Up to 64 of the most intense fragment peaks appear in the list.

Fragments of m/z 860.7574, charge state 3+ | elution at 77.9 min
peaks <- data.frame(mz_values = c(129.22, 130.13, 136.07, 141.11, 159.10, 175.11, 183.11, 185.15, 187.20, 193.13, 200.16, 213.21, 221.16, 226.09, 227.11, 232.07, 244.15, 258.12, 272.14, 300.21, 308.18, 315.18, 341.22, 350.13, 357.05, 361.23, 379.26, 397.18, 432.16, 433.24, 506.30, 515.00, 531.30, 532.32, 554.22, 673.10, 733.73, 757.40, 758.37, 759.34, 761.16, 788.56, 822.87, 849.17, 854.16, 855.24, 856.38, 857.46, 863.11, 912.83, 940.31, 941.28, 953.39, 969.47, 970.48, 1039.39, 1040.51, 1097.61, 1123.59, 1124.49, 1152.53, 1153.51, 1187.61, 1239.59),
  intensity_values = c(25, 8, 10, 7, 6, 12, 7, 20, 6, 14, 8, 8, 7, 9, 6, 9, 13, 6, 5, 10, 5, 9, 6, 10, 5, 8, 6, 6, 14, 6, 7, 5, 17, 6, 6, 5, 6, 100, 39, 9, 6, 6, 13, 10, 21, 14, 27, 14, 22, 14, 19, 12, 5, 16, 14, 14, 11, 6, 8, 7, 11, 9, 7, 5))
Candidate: DRYFQDDVLSEDKLVPEGIEGR
Probability: 99%
Theoretical neutral mass: 2579.2504 Da
Bond coverage: 13 of 21
From protein: Inosine-5'-monophosphate dehydrogenase (guaB, I7G4D6)
Organism: Mycolicibacterium smegmatis
Observed mass: 2579.250 Da
Order taken from the database: D1-R2, Y3-D7, E11-D12, P16-E17, G18-I19
Peak annotations: 136.07 imm Y; 175.11 y1; 232.07 y2; 244.15 a2; 272.14 b2; 361.23 y3; 379.26 y7(2+); 531.30 y5; 532.32 y5 M+1; 554.22 a4; 757.40 y7; 758.37 y7 M+1; 856.38 y8; 857.46 y8 M+1; 863.11 b14(2+); 912.83 b15(2+); 940.31 b7; 941.28 b7 M+1; 969.47 y9; 1039.39 b8; 1040.51 b8 M+1; 1097.61 y10; 1152.53 b9; 1153.51 b9 M+1; 1239.59 b10

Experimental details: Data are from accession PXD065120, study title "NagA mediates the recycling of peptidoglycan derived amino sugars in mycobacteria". Sample source (organism): Mycolicibacterium smegmatis. Recorded for this sample: material: whole cells; medium: Middlebrook 7H9; time: mid-exponential phase (OD600 0.8); genotype: nagA deletion mutant. The protease used was trypsin. Source instrument: Orbitrap Fusion. MS2 resolution: low (0.5 m/z tolerance).